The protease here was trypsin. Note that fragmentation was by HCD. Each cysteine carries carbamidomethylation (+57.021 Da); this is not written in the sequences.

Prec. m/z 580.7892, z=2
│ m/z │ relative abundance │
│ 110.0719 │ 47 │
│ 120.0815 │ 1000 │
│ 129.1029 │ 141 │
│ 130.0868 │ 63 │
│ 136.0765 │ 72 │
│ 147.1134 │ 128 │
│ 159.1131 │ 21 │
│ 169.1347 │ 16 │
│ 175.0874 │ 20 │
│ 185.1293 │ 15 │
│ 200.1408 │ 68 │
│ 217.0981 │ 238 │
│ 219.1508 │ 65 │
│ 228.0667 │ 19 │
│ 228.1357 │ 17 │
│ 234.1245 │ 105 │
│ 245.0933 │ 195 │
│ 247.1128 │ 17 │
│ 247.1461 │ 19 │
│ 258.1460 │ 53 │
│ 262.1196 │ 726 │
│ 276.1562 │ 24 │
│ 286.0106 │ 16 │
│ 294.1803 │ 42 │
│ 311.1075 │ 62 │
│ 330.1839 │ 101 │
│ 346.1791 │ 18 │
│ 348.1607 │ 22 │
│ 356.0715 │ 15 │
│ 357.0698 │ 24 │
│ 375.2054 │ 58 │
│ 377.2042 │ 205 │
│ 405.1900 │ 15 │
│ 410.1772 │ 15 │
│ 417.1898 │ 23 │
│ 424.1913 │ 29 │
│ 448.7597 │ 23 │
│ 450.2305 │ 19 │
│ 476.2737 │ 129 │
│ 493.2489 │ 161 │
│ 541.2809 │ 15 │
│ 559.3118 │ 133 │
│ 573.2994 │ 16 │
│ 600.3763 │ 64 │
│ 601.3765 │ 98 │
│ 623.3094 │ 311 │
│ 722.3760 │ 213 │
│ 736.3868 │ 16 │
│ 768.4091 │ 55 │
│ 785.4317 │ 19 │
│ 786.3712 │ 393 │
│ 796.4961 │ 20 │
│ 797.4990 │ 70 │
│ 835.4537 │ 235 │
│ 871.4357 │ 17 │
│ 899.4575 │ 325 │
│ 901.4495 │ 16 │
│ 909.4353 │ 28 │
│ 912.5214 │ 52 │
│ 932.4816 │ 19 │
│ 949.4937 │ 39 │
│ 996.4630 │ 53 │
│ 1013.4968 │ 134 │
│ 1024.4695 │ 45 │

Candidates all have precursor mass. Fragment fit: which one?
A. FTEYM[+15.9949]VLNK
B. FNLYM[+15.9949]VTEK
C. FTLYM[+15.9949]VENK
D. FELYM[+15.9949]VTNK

B = FNLYM[+15.9949]VTEK. Looking at matched b and y ions, we get 2 for A, 11 for B, 2 for C and 2 for D.

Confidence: 99%
What each peak is:
120.0815	imm. F
129.1029	y1-H2O
130.0868	y1-NH3
136.0765	imm. Y
147.1134	y1
200.1408	int. NL-CO
228.1357	int. NL
234.1245	a2
245.0933	b2-NH3
247.1128	int. M[+15.9949]V
258.1460	y2-H2O
262.1196	b2
276.1562	y2
311.1075	int. YM[+15.9949]
348.1607	int. M[+15.9949]VT
375.2054	b3
377.2042	y3
410.1772	int. YM[+15.9949]V
424.1913	int. LYM[+15.9949]
450.2305	y7++
476.2737	y4
559.3118	y5-CH4SO
623.3094	y5
722.3760	y6-CH4SO
786.3712	y6
835.4537	y7-CH4SO
899.4575	y7
1013.4968	y8